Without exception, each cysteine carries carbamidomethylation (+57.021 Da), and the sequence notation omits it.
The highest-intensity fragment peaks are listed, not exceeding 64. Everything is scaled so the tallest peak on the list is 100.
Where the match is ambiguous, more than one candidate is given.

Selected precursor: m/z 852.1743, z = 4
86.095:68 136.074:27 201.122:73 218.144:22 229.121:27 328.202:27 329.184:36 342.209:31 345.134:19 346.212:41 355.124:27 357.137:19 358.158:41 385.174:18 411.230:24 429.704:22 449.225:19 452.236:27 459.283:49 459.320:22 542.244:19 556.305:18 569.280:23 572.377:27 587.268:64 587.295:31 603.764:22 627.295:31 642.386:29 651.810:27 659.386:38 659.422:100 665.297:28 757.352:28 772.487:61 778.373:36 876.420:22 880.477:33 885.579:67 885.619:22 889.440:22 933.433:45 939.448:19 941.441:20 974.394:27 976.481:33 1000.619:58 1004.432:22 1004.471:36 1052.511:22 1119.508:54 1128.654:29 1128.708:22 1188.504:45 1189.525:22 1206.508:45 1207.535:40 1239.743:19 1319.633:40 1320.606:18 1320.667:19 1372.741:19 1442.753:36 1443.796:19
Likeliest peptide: DRLSDSTTGADSLLDISSEADQQDLLSLLQAK, good
Modifications: none; Chemical formula: C141H237N39O58; Calculated mass: 3404.6795 Da; Precursor mass error: -3.3 ppm; Bonds covered: 13 of 31; Organism: Homo sapiens; Neutral mass: 3404.668 Da; Order taken from the database: D1-D5, S6-T8, L14-Q22, L26-S27, Q30-K32
What each peak is:
- 86.095: imm L/I
- 201.122: y2-17
- 229.121: internal LD
- 328.202: y3-18
- 329.184: y3-17
- 346.212: y3
- 429.704: b8-18^2
- 572.377: y5
- 587.268: b5
- 603.764: b12^2
- 642.386: y6-17
- 757.352: b7-18
- 772.487: y7
- 876.420: b8
- 885.579: y8
- 933.433: b9
- 976.481: a10
- 1000.619: y9
- 1004.471: b10
- 1119.508: b11
- 1128.654: y10
- 1188.504: b12-18
- 1206.508: b12
- 1319.633: b13

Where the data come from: The biological material was derived from Homo sapiens. Deep one-shot shotgun proteome profiling of an adult human dermal fibroblast cell line using a two-meter monolithic silica C18 capillary column without prefractionation. Triplicate measurements were merged to build a customised protein database for a project on iPS cells. The proteins had been digested by trypsin. Note that the instrument was TripleTOF 5600.